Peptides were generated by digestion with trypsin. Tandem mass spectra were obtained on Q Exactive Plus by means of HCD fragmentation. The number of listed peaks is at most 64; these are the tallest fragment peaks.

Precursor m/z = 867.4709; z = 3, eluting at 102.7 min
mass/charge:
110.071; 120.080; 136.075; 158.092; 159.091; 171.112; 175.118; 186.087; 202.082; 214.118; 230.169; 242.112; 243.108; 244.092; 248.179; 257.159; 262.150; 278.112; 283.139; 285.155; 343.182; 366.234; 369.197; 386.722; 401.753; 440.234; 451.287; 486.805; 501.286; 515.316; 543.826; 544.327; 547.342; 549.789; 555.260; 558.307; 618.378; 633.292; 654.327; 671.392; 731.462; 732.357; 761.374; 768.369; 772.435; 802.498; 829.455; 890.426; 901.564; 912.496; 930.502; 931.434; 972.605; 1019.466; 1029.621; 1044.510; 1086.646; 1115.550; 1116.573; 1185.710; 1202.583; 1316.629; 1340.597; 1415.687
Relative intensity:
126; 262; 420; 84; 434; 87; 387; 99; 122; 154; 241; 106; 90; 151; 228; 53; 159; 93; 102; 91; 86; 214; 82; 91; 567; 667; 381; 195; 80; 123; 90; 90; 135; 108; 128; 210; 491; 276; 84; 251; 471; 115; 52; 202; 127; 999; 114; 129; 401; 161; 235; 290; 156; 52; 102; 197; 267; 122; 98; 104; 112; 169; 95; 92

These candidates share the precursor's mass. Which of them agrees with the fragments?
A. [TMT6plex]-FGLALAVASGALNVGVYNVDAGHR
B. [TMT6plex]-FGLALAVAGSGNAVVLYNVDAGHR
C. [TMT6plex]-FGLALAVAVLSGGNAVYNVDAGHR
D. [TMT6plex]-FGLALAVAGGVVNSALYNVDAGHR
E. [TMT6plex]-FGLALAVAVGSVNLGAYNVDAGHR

The answer is D, [TMT6plex]-FGLALAVAGGVVNSALYNVDAGHR. b and y ions matched: 13 for A, 15 for B, 13 for C, 21 for D and 13 for E.

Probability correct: 99%
Peak identities:
110.071	imm. H
120.080	imm. F
136.075	imm. Y
158.092	y1-NH3
171.112	internal GL
175.118	y1
186.087	internal AGG
202.082	internal NS
214.118	internal VN
230.169	whole tag
244.092	internal DAG
278.112	internal YN
285.155	internal VAGG
369.197	y3
440.234	y4
547.342	b3
555.260	y5
618.378	b4
654.327	y6
731.462	b5
768.369	y7
802.498	b6
901.564	b7
931.434	y8
972.605	b8
1029.621	b9
1044.510	y9
1086.646	b10
1115.550	y10
1185.710	b11
1202.583	y11
1316.629	y12
1415.687	y13